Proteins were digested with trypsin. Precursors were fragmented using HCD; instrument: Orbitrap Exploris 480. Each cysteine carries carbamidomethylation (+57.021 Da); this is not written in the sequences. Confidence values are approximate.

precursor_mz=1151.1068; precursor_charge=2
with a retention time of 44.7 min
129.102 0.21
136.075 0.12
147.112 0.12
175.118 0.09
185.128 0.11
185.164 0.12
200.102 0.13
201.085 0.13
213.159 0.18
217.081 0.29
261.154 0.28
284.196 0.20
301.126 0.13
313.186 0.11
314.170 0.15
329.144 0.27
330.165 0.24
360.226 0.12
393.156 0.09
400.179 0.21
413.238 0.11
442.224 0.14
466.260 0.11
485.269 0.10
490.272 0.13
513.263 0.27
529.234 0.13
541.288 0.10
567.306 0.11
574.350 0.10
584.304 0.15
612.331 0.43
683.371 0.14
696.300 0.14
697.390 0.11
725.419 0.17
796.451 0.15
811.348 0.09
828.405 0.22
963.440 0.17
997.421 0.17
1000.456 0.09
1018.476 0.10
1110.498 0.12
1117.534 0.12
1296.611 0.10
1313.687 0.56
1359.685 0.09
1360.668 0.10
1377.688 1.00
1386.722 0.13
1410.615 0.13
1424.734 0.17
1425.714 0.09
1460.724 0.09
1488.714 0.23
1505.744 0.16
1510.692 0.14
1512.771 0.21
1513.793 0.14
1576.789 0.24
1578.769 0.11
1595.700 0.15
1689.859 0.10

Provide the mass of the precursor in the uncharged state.
First m/z − 1.00728, then × 2: 2300.199 Da.

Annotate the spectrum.
y(1) +K at 147.11; y(2) +N at 261.15; y(3) +V at 360.23; y(5) +TL at 574.35; y(12) at 1377.69; y(13) +Q at 1505.74; y(14) +A at 1576.79; y(15) +L at 1689.86; b(2) +VL at 213.16; b(3) +A at 284.20; b(4) +E at 413.24; b(5) +Q at 541.29; b(6) +A at 612.33; b(7) +L at 725.42; b(8) +A at 796.45; y(1)-18 at 129.10; y(12)-64 at 1313.69; y(12)-18 at 1359.69; y(12)-17 at 1360.67; y(13)-17 at 1488.71; a(2) at 185.16; QAL internal at 313.19; LAE internal at 314.17; AEQ internal at 329.14; AEQA internal at 400.18; LAEQ internal at 442.22

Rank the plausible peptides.
VLAEQALAQPTTDELM[Oxidation]TLVNK
Confidence: very high, 99%

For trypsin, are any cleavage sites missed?
None present.

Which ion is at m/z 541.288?
Identity of m/z 541.288: b(5) - the first 5 residues (VLAEQ), charge 1+.

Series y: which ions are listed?
y1, y2, y3, y5, y12, y13, y14 and y15.

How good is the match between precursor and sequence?
The calculated value is m/z 1151.1040, and the resulting error is +2.5 ppm.